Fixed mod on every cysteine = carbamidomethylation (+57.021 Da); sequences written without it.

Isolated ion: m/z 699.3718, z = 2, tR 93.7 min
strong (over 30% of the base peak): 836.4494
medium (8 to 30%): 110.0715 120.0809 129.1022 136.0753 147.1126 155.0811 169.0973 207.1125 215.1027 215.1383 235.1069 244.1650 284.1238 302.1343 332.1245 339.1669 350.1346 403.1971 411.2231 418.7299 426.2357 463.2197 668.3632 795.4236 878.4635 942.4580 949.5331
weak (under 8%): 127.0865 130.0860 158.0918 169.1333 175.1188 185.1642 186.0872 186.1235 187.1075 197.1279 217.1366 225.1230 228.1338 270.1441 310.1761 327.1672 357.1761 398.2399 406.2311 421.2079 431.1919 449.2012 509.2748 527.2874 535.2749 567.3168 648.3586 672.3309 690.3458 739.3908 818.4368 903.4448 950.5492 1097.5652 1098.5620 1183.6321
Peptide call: VDSFLPATGVTYK, firm, 99%
PTMs: none
Calculated mass: 1396.7238 Da
Error: +3.7 ppm
Backbone bonds with an ion: 10 of 12
From protein: Protein FAM171B (Fam171b, Q14CH0)
Protein's organism: Mus musculus
Residues the ladder does not order: V1-D2, G9-V10
Fragment matches:
m/z 147.11: y1
m/z 310.18: y2
m/z 411.22: y3
m/z 567.32: y5
m/z 668.36: y6
m/z 739.39: y7
m/z 836.45: y8
m/z 418.73: y8(2+)
m/z 949.53: y9
m/z 1183.63: y11
m/z 215.10: b2
m/z 302.13: b3
m/z 449.20: b4
m/z 129.10: y1-H2O
m/z 130.09: y1-NH3
m/z 818.44: y8-H2O
m/z 284.12: b3-H2O
m/z 431.19: b4-H2O
m/z 187.11: a2
m/z 421.21: a4
m/z 169.10: internal PA
m/z 207.11: internal SF-CO
m/z 235.11: internal SF
m/z 270.14: internal PAT
m/z 327.17: internal PATG
m/z 332.12: internal DSF-H2O
m/z 350.13: internal DSF
m/z 426.24: internal PATGV
m/z 463.22: internal DSFL
m/z 120.08: immonium F
m/z 136.08: immonium Y

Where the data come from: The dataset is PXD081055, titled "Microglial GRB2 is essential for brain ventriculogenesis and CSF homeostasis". organism=Mus musculus. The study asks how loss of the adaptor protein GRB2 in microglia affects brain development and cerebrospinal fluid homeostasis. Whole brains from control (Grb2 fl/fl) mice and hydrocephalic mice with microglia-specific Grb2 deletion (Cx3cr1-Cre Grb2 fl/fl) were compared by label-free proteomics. Recorded for this sample: material: whole brain; genotype: microglia-specific Grb2 knockout (Cx3cr1-Cre Grb2 fl/fl); health: hydrocephalus. The proteins were cleaved with trypsin. Recorded with HCD fragmentation (instrument: Q Exactive Plus).